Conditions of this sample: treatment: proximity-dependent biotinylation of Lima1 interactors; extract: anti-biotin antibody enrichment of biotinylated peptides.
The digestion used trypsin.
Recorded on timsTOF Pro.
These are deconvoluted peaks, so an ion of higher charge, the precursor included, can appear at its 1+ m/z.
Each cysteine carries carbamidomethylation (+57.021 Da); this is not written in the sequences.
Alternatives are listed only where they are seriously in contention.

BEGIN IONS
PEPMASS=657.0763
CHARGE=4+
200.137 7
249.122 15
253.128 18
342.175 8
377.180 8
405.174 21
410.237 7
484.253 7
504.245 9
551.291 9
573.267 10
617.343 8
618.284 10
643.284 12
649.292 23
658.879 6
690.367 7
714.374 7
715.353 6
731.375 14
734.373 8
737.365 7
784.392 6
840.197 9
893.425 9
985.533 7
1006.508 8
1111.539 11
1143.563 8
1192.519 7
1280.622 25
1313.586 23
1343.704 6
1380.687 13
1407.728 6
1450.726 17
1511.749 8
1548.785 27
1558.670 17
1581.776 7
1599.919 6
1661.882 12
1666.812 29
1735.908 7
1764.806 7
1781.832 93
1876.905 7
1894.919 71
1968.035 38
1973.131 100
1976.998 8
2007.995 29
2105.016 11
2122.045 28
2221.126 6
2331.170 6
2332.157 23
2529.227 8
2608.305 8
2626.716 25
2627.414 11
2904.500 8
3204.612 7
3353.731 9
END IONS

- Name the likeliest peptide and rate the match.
  FEQVNLLDSEAVHHLIHDFQPH (very high, 99%)

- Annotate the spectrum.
  a2 249.122
y2 253.128
int QVN 342.175
a3 377.180
b3 405.174
y12+++ 484.253
b4 504.245
b5 618.284
y5 643.284
b6 731.375
y7 893.425
y8 1006.508
y9 1143.563
y10 1280.622
y12 1450.726
y14 1666.812
y15-NH3 1764.806
y15 1781.832
y16-H2O 1876.905
y16 1894.919
y17 2007.995
y18-NH3 2105.016
y18 2122.045
y19 2221.126
y20-H2O 2331.170
y20-NH3 2332.157

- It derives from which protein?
  Methionine adenosyltransferase 2 subunit beta (Mat2b, Q99LB6), residues 67 to 88.

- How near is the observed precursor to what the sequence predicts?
  Since the calculated m/z is 657.0766, the error works out to -0.4 ppm.

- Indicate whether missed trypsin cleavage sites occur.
  None were missed.